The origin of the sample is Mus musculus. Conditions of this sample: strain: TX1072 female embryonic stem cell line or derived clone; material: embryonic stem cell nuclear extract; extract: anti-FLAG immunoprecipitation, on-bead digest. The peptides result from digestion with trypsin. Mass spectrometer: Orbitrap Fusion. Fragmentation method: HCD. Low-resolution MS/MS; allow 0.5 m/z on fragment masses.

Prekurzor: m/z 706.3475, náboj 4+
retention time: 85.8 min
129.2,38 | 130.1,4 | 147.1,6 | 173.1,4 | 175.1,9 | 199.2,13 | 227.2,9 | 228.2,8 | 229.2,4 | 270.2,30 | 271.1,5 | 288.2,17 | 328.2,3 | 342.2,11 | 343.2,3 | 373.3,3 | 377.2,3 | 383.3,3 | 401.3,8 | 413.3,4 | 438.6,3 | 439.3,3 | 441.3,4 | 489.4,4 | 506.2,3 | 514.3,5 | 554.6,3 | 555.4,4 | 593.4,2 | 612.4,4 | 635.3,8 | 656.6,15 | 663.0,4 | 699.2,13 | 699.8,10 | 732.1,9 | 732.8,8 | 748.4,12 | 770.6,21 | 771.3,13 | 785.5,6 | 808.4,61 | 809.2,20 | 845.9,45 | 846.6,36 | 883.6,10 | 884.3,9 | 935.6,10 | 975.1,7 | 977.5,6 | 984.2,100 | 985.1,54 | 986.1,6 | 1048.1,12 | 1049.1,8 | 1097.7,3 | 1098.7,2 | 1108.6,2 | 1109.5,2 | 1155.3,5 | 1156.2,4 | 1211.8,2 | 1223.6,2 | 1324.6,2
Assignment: SSILLDVKPWDDETDMTKLEECVR 99%
Modified residues: none
Molecular formula: C121H196N30O43S2
Calculated mass: 2821.3514 Da
Precursor mass error: +3.4 ppm
Explained intensity: 57%
Bonds covered: 13 of 23
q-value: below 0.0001
Measured neutral mass: 2821.361 Da
Order not shown by the fragments: S1-I3, P9-E13, T14-D15, T17-K18, C22-R24
Matched peaks:
a2 147.1
y1 or b2 175.1
b3-H2O 270.2
b3 288.2
a4 373.3
y3 377.2
b4-H2O 383.3
b4 401.3
y4 506.2
b5 514.3
y5 635.3
y16^3+ 656.6
y11^2+ 663.0
y17^3+ 699.2
y18^3+ 732.1
y6 748.4
y19^3+ 770.6
y20^3+ 808.4
y21^3+ 845.9
y22^3+ or b23^3+ 883.6
y15^2+ or b9-H2O 935.6
y8 977.5
y16^2+ 984.2
y17^2+ 1048.1
y18^2+ 1097.7
y9 1108.6
y9 iso1 1109.5
y19^2+ 1155.3
y20^2+ 1211.8